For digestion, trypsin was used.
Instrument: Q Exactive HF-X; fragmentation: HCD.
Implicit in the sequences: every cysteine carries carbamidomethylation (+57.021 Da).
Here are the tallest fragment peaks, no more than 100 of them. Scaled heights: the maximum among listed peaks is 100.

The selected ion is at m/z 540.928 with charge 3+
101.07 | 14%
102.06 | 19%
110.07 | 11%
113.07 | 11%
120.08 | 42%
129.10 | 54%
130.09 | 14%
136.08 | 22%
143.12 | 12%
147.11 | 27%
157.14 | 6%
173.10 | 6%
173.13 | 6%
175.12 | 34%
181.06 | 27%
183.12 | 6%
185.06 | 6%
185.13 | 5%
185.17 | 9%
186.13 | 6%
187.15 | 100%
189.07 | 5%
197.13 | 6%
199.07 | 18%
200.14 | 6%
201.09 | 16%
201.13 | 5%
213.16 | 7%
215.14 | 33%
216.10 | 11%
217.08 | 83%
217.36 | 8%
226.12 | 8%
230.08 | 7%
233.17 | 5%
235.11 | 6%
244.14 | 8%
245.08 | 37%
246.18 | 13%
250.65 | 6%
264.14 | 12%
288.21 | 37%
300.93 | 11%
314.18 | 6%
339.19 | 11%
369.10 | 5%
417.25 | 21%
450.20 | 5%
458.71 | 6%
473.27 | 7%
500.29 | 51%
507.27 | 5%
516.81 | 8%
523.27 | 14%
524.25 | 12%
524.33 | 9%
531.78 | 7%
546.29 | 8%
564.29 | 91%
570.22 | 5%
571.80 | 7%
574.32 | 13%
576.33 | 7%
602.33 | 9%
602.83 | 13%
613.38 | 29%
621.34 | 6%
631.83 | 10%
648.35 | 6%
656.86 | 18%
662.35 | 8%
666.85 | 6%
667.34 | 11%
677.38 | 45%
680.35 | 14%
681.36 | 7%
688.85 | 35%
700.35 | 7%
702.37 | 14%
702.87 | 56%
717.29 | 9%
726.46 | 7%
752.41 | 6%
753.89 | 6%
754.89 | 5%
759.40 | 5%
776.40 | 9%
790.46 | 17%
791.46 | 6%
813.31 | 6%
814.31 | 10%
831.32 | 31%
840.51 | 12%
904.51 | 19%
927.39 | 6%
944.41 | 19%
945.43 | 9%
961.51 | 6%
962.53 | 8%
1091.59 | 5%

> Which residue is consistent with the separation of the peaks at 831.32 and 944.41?
The gap is 113.09, which matches leucine or isoleucine (L/I), residue mass 113.08.

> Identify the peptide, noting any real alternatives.
- DENDDKNIIM(ox)EIR (prob. 99%)

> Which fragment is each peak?
Imm-E = 102.06, y1+ = 175.12, a2+ = 217.08, b2+ = 245.08, y2+ = 288.21, y5++ = 339.19, y3+ = 417.25, y4-CH4SO+ = 500.29, y8++ = 516.81, y4+ = 564.29, y9++ = 574.32, y5-CH4SO+ = 613.38, y10++ = 631.83, y11-CH4SO++ = 656.86, y5+ = 677.38, y11-NH3++ = 680.35, y11++ = 688.85, y6-CH4SO+ = 726.46, y6+ = 790.46, b7-H2O+ = 813.31, b7+ = 831.32, y7+ = 904.51, b8+ = 944.41

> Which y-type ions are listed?
y1, y2, y3, y4, y5, y6, y7, y8, y9, y10 and y11.